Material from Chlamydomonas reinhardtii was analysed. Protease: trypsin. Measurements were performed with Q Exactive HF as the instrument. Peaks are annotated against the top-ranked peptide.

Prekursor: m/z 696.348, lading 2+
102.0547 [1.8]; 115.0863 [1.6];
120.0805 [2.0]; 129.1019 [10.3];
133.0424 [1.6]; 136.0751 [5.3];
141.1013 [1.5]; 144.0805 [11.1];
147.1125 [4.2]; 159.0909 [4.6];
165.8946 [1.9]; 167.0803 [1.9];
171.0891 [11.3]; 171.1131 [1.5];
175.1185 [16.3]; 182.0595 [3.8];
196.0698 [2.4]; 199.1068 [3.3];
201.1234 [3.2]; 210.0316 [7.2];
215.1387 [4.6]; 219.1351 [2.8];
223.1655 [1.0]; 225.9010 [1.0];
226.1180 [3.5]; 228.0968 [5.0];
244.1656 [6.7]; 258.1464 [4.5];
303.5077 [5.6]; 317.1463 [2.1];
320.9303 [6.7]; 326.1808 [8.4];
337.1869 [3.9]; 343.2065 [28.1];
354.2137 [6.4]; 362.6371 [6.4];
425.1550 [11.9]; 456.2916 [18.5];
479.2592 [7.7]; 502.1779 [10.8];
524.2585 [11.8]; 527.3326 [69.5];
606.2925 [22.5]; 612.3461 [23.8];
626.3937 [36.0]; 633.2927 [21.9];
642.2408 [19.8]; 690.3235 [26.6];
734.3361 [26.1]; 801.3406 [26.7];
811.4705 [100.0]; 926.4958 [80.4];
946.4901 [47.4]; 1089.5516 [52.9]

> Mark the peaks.
175.12  y1 +R
343.21  y3 +PA
456.29  y4 +L
527.33  y5 +A
626.39  y6 +V
811.47  y8 +NA
926.50  y9 +D
1089.55  y10 +Y
326.18  y3-NH3
228.10  b3-H2O
171.11  AV internal
136.08  Imm-Y

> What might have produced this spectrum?
1. GSTGYDNAVALPAR	99%